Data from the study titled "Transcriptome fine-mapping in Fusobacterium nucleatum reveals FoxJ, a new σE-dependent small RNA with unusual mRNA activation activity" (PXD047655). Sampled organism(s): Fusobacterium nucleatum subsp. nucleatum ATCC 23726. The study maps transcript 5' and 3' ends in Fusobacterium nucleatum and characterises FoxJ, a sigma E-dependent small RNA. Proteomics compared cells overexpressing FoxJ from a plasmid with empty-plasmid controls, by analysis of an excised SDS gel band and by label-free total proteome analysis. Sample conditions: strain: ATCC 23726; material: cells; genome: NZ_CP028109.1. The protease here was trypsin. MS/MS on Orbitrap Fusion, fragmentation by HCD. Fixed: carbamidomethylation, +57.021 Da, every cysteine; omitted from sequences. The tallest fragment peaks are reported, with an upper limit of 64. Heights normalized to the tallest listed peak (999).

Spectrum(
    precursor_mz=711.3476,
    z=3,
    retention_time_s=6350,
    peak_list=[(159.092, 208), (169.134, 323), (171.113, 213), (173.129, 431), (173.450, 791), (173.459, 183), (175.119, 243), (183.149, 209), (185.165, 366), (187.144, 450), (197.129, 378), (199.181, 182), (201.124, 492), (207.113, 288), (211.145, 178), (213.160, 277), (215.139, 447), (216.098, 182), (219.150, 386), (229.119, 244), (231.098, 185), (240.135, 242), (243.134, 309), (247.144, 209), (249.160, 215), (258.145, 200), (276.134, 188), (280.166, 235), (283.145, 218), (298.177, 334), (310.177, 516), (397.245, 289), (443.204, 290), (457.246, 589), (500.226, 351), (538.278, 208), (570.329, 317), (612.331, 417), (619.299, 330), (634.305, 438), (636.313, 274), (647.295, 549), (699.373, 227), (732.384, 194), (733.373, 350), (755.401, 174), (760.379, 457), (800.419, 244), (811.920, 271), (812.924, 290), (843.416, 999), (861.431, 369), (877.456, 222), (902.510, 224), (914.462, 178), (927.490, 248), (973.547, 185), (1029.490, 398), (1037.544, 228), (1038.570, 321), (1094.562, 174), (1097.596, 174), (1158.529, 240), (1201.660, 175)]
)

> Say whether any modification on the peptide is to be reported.
Nope.

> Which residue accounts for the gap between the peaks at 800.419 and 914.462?
The separation is 114.043, consistent with asparagine (N) at residue mass 114.043.

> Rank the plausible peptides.
SFAHGFLTLEDNTEIFYK [0.99]

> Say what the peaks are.
310.177 → y2
457.246 → y3
570.329 → y4
699.373 → y5
800.419 → y6
914.462 → y7
1029.490 → y8
1158.529 → y9
636.313 → y10^2
443.204 → b4
500.226 → b5
647.295 → b6
760.379 → b7
861.431 → b8
843.416 → b8-H2O
207.113 → a2
619.299 → a6
732.384 → a7

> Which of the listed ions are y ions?
y2, y3, y4, y5, y6, y7, y8, y9 and y10.

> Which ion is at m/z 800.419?
Identity of m/z 800.419: y6 - the last 6 residues (TEIFYK), charge 1+.